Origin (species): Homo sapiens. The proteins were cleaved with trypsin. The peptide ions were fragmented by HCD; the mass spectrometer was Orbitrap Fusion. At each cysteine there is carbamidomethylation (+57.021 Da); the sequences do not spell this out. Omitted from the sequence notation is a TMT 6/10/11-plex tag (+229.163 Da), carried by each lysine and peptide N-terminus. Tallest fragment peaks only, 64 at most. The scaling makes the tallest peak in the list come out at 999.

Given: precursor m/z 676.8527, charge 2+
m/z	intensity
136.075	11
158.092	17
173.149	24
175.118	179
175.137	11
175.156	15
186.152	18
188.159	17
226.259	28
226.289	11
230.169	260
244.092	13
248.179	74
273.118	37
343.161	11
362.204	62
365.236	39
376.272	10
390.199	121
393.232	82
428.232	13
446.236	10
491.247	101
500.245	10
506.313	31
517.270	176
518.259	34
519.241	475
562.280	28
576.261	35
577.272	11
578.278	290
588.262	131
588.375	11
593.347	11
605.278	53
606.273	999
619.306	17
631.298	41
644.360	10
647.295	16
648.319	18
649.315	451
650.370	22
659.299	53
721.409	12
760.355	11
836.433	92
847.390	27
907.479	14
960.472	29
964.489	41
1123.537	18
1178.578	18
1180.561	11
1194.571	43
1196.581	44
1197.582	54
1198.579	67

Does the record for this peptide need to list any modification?
No, nothing to report.

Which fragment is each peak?
136.075 [immonium Y]; 158.092 [y1-NH3]; 175.118 [y1]; 230.169 [whole tag]; 273.118 [y2-NH3]; 365.236 [a1]; 393.232 [b1]; 446.236 [y4]; 500.245 [y5-NH3]; 506.313 [b2]; 517.270 [y5]; 593.347 [b3]; 650.370 [b4]; 721.409 [b5]; 760.355 [y8]; 836.433 [b6]; 847.390 [y9]; 960.472 [y10]; 964.489 [b8]; 1178.578 [b10]

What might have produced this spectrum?
YLSGADAGVDR
Posterior probability: 99%

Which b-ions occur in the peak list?
b1, b2, b3, b4, b5, b6, b8 and b10.

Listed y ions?
y1, y4, y5, y8, y9 and y10.

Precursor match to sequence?
The m/z should be 676.8540 in theory, so the error is -1.9 ppm.

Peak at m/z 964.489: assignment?
m/z: 964.489 | Ion: b8 | Description: the first 8 residues (YLSGADAG), charge 1+